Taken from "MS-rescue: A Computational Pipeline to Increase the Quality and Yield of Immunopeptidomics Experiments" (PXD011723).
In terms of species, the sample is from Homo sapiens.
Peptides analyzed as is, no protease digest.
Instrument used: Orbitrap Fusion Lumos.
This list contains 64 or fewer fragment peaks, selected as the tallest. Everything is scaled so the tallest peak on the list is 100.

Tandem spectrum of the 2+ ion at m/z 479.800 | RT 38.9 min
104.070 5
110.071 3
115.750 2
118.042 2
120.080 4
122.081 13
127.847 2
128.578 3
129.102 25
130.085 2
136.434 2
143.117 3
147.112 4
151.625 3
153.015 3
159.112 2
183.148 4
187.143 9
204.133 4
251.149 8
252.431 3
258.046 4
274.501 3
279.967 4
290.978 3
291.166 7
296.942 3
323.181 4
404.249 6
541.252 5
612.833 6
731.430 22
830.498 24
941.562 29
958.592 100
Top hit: KVDLVLSGK
Chance of being right: 99%
Runners-up: nothing close
Mods: none
Intensity explained: 60%
Bond coverage: 6 of 8
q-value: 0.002
Protein match: G protein-regulated inducer of neurite outgrowth 1 (GPRIN1, Q7Z2K8)
Protein positions: 280-288
Organism: Homo sapiens
Residues whose order the peaks leave open: D3-V5
Explained peaks: 129.10 [y1-H2O], 130.09 [y1-NH3], 147.11 [y1], 204.13 [y2], 291.17 [y3], 404.25 [y4], 731.43 [y7], 830.50 [y8], 958.59 [parent]